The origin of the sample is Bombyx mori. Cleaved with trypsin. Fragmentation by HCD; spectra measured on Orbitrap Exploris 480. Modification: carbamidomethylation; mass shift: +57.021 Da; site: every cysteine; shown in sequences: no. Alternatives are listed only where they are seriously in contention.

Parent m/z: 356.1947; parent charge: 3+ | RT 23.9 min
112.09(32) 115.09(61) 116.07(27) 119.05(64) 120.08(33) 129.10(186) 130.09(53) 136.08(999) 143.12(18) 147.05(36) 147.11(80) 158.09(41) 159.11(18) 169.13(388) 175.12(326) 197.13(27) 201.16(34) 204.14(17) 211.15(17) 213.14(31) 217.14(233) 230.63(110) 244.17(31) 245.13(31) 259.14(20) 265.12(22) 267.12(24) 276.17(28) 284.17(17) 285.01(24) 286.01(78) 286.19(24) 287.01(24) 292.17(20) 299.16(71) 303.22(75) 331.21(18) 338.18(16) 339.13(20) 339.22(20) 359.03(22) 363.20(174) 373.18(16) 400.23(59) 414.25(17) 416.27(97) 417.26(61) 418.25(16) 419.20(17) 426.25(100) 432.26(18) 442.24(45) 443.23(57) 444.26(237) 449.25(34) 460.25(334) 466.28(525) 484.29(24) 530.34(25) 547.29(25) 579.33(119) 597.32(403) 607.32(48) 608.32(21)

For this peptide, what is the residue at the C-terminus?
Arginine, i.e. R.

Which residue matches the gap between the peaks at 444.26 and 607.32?
Taking the difference yields 163.06, in agreement with tyrosine (Y), residue mass 163.06.

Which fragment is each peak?
| m/z | ion |
|---|---|
| 112.09 | immonium R-NH3 |
| 120.08 | b2-NH3(2+) |
| 136.08 | immonium Y |
| 158.09 | y1-NH3 |
| 175.12 | y1 |
| 230.63 | y4(2+) |
| 259.14 | y2-NH3 |
| 276.17 | y2 |
| 339.22 | b3-H2O |
| 363.20 | y3 |
| 416.27 | a4 |
| 426.25 | b4-H2O |
| 442.24 | y4-H2O |
| 443.23 | y4-NH3 |
| 444.26 | b4 |
| 460.25 | y4 |
| 579.33 | a5 |
| 607.32 | b5 |

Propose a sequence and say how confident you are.
- RVTSYPSTR, 99%

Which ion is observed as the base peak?
m/z 136.08 is immonium Y: the immonium ion of tyrosine.